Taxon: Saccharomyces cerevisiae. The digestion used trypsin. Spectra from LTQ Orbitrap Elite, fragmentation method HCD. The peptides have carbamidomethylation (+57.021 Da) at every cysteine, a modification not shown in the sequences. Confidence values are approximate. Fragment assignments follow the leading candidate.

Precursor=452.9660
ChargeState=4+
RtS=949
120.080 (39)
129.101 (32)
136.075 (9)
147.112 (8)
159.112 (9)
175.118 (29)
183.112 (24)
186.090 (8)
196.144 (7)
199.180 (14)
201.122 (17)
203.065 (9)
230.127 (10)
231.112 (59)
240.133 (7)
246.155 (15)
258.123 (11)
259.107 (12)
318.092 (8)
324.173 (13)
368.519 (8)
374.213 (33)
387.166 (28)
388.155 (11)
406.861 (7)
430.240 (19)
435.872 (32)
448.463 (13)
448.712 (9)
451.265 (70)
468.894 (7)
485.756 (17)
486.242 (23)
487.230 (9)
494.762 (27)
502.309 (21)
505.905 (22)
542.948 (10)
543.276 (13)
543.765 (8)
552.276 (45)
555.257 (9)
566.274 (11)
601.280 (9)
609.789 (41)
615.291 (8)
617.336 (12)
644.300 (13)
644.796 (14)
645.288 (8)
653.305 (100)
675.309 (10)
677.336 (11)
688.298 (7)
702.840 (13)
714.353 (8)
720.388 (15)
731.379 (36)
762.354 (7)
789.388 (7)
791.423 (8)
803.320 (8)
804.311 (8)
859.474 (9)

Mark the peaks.
y_11++	653.31
y_9++	552.28
y_10++	609.79
immonium F	120.08
y_6	731.38
y_3	374.21
y_11+++	435.87
y_1	175.12
b_3-H2O	387.17
y_8++	494.76
y_4	502.31
y_7++	430.24
y_8-H2O++	485.76
y_2	246.16
y_11-NH3++	644.80
y_11-H2O++	644.30
y_12++	702.84
precursor-H2O++++	448.46
y_5	617.34
b_2-NH3	259.11
b_2-H2O	258.12
y_7	859.47
y_10-NH3++	601.28
SD internal	203.07
precursor-NH3++++	448.71
b_7-H2O	803.32
y_6-NH3	714.35
y_9-NH3++	543.77
y_9+++	368.52
b_7-NH3	804.31
SDD internal	318.09
y_12+++	468.89
y_10+++	406.86
b_6-H2O	688.30

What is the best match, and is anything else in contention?
#1 QFEVSDDEKNDKQAR	very high, 99%

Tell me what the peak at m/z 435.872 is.
The ion at m/z 435.872 is y_11+++, corresponding to the last 11 residues (SDDEKNDKQAR), charge 3+.

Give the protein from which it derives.
Transcription regulatory protein SNF2 (SNF2, P22082), residues 1371 to 1385.

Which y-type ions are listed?
y1, y2, y3, y4, y5, y6, y7, y8, y9, y10, y11 and y12.

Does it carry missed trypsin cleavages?
The count is 2, after K9 and K12.